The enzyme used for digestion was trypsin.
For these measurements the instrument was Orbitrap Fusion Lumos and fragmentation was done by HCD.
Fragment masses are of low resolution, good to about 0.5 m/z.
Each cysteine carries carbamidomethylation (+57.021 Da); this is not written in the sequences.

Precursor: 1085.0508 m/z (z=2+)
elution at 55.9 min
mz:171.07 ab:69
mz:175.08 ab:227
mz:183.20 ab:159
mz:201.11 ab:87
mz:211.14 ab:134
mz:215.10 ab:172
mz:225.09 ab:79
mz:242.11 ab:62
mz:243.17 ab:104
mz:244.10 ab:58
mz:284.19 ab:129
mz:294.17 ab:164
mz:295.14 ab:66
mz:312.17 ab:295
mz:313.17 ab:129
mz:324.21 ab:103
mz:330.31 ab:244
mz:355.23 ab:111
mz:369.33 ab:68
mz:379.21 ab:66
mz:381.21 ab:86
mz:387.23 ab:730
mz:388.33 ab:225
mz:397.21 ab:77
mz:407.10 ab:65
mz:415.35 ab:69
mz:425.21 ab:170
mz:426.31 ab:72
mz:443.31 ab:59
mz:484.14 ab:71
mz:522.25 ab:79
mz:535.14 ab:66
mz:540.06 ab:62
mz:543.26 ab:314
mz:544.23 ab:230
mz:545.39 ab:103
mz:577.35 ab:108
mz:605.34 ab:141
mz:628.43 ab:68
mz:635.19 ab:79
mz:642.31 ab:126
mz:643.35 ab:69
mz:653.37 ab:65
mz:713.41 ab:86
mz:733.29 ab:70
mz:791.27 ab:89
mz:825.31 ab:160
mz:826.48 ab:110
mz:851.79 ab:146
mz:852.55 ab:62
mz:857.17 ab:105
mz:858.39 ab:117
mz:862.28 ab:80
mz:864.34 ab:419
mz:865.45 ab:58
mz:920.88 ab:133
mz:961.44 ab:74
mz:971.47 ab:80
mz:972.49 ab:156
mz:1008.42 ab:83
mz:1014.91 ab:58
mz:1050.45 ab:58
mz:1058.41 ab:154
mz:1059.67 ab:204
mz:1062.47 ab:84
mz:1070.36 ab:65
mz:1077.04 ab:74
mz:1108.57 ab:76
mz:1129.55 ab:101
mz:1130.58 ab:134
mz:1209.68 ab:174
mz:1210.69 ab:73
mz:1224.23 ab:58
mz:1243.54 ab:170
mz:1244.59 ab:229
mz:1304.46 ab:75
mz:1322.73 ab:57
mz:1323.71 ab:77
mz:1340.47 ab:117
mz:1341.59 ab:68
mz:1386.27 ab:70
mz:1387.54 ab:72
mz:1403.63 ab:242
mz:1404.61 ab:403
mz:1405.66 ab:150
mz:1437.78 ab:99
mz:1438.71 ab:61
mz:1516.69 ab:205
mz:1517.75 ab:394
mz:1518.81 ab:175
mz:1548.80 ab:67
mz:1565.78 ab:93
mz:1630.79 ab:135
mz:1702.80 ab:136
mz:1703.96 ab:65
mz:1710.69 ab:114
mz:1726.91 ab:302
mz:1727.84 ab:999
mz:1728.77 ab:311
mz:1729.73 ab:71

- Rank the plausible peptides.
    EISLPILCNASNGSAVGVPDR (prob. 99%)

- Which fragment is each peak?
  y1 175.08; a2 215.10; b2-H2O 225.09; b2 243.17; b3-H2O 312.17; y3 387.23; y3 M+1 388.33; a4 415.35; b4-H2O 425.21; b4 443.31; b5-H2O 522.25; y5 543.26; y6 642.31; y6 M+1 643.35; b6 653.37; y7 713.41; y17²⁺ 864.34; y10 971.47; y11 1058.41; y12 1129.55; y13 1243.54; y14 1403.63; y15 1516.69; y17 1726.91

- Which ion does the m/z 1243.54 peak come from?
  At m/z 1243.54 the ion is y13, which denotes the last 13 residues (NASNGSAVGVPDR), charge 1+.